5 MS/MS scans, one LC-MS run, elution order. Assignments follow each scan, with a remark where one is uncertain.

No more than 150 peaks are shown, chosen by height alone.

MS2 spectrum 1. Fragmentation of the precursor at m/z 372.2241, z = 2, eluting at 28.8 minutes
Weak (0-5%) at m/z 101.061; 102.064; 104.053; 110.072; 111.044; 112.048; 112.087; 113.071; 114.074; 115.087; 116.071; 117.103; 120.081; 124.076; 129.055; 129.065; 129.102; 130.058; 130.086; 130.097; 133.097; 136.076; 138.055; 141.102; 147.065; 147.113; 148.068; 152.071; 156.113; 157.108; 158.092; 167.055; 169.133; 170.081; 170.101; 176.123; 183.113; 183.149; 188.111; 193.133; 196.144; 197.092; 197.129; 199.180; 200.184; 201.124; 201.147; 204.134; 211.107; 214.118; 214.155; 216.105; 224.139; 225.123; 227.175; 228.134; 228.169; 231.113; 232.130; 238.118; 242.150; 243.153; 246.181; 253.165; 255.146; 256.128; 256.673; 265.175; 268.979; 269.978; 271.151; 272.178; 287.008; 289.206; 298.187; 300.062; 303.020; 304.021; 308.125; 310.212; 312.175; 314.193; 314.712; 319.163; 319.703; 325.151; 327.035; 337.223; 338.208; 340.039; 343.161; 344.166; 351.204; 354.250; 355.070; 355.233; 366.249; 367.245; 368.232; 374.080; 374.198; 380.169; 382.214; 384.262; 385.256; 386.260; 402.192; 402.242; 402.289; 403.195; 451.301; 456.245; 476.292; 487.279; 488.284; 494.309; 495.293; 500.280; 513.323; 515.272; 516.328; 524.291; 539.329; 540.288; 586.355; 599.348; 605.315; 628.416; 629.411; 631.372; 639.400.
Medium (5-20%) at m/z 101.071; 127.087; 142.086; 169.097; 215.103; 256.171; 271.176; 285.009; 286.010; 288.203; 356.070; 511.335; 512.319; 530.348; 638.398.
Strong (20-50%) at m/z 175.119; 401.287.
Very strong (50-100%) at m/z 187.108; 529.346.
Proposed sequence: [Acetyl]-ATAAVLR
Match probability: 0.85
Ion assignments: 175.12 = y1 +R, 288.20 = y2 +L, 529.35 = y5 +AAV, 265.18 = y5++, 215.10 = b2 +[Acetyl]-AT, 456.25 = b5 +AAV, 157.11 = y1-H2O, 158.09 = y1-NH3, 271.18 = y2-NH3, 512.32 = y5-NH3, 197.09 = b2-H2O, 187.11 = a2, 242.15 = int(AAV), 355.23 = int(AAVL), 112.09 = R-NH3 immonium, 176.12 = y1 13C, 188.11 = a2 13C, 216.11 = b2 13C, 243.15 = int(AAV) 13C, 272.18 = y2-NH3 13C, 289.21 = y2 13C, 513.32 = y5-NH3 13C, 530.35 = y5 13C

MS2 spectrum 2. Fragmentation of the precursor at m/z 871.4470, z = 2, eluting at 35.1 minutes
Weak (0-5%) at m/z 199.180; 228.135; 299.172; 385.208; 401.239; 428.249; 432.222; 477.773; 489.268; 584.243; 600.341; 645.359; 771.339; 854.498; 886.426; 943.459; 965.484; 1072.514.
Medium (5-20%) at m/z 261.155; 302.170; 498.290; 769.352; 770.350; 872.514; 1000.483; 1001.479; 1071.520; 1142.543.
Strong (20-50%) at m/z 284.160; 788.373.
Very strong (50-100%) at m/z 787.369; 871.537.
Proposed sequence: TSIVQAAAGGVPGGGSNNGK
Match probability: 0.90
Ion assignments: 432.22 = y4, 787.37 = y9, 886.43 = y10 +V, 943.46 = y11 +G, 1000.48 = y12 +G, 1071.52 = y13 +A, 1142.54 = y14 +A, 302.17 = b3 +TSI, 401.24 = b4 +V, 600.34 = b6 +QA, 769.35 = y9-H2O, 770.35 = y9-NH3, 284.16 = b3-H2O, 228.14 = int(VQ), 299.17 = int(VQA), 428.25 = int(SIVQ), 788.37 = y9 13C, 1001.48 = y12 13C, 1072.51 = y13 13C

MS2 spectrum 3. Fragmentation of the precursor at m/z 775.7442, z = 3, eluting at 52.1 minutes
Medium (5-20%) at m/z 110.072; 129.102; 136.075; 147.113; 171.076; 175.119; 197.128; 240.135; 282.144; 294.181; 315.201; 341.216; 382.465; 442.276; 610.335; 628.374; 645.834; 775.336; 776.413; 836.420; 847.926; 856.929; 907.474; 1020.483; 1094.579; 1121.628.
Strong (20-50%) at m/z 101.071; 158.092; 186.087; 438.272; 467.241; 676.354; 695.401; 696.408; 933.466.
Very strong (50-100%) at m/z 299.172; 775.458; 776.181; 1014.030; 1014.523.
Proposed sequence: NALPPVLTTVNGQSPPEHSAPAK
Match probability: 0.90
Ion assignments: 147.11 = y1 +K, 315.20 = y3 +PA, 610.34 = y6 +HSA, 836.42 = y8 +PE, 933.47 = y9 +P, 467.24 = y9++, 1014.03 = y20++, 676.35 = y20+++, 186.09 = b2 +NA, 299.17 = b3 +L, 129.10 = y1-H2O, 282.14 = b3-NH3, 158.09 = a2, 197.13 = int(PV), 240.14 = int(APA), 294.18 = int(PPV), 101.07 = Q immonium, 110.07 = H immonium, 1014.52 = y20++ 13C

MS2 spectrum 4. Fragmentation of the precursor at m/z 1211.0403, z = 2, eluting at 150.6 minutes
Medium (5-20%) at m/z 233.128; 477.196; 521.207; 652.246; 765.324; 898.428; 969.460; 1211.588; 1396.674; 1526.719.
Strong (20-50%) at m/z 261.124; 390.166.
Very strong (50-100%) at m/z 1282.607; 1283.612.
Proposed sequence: DTASPYEMMLPSEAGFAEYVGR
Match probability: 0.60
Ion assignments: 898.43 = y8, 969.46 = y9 +A, 1282.61 = y12 +PSE, 1526.72 = y14 +ML, 233.13 = int(PY-CO), 261.12 = int(PY), 390.17 = int(PYE), 477.20 = int(SPYE), 521.21 = int(PYEM), 652.25 = int(PYEMM), 1283.61 = y12 13C

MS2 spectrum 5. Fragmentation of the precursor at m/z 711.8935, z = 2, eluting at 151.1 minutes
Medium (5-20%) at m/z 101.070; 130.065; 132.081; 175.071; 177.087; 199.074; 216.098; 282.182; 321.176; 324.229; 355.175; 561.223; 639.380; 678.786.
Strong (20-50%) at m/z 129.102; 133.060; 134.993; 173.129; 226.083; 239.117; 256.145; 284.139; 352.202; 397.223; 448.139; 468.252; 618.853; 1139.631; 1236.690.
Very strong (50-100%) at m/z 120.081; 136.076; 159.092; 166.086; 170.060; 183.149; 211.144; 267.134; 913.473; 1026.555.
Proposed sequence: WPILGQLFFSSK
Match probability: 0.99
Ion assignments: 321.18 = y3 +SSK, 468.25 = y4 +F, 913.47 = y8, 1026.56 = y9 +L, 1139.63 = y10 +I, 1236.69 = y11 +P, 618.85 = y11++, 284.14 = b2 +WP, 397.22 = b3 +I, 129.10 = y1-H2O, 256.15 = a2, 175.07 = int(SS), 183.15 = int(PI-CO), 211.14 = int(PI), 324.23 = int(PIL), 101.07 = Q immonium, 120.08 = F immonium, 159.09 = W immonium

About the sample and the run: Organism: Homo sapiens. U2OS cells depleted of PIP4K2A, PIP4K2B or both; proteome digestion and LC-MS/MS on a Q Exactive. Sample conditions: strain: U2OS; material: cells. The enzyme used for digestion was trypsin. Spectrometer: Q Exactive.